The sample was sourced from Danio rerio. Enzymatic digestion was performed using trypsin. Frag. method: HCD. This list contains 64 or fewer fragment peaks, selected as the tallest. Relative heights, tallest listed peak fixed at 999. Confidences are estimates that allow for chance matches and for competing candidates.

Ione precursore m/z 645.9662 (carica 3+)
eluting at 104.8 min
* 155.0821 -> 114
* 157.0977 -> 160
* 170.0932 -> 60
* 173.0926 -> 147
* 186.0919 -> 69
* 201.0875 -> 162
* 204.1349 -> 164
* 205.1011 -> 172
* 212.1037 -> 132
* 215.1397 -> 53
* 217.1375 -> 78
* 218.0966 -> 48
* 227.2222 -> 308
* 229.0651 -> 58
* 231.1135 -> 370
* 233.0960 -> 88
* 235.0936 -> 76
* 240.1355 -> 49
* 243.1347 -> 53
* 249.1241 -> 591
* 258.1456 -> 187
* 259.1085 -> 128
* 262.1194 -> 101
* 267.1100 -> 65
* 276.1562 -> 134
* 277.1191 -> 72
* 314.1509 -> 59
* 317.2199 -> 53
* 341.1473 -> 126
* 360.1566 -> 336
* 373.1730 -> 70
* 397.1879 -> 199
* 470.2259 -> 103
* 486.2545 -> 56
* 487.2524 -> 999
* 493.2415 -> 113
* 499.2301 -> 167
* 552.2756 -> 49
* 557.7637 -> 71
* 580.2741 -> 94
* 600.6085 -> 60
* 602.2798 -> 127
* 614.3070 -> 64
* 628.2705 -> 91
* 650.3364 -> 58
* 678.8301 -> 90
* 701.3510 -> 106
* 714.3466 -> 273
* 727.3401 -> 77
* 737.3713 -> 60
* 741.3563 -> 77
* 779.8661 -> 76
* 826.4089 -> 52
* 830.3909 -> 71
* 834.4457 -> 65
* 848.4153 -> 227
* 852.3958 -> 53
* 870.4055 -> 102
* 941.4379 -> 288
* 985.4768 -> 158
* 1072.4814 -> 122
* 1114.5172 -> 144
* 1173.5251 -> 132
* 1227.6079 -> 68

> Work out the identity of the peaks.
y2 +EK 276.1562 | y4 +PN 487.2524 | y5 +D 602.2798 | y6 +V 701.3510 | y7 +F 848.4153 | y8 +H 985.4768 | y8^2 493.2415 | y9 +E 1114.5172 | y9^2 557.7637 | y10 +I 1227.6079 | y10^2 614.3070 | y11^2 +E 678.8301 | y12^2 +A 714.3466 | y13^2 +M 779.8661 | y14^2 +T 830.3909 | b2 +EF 277.1191 | y2-18 258.1456 | y3-17 373.1730 | y4-17 470.2259 | b2-18 259.1085 | b3-18 360.1566 | a2 249.1241 | int(AE-28) 173.0926 | int(AE) 201.0875 | int(TM-28) 205.1011 | int(PN) 212.1037 | int(EI-28) 215.1397 | int(TM) 233.0960 | int(EI) 243.1347 | int(EH) 267.1100 | int(PNE) 341.1473 | int(HFVD) 499.2301

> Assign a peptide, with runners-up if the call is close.
EFTMAEIEHFVDPNEK
Probability: 99%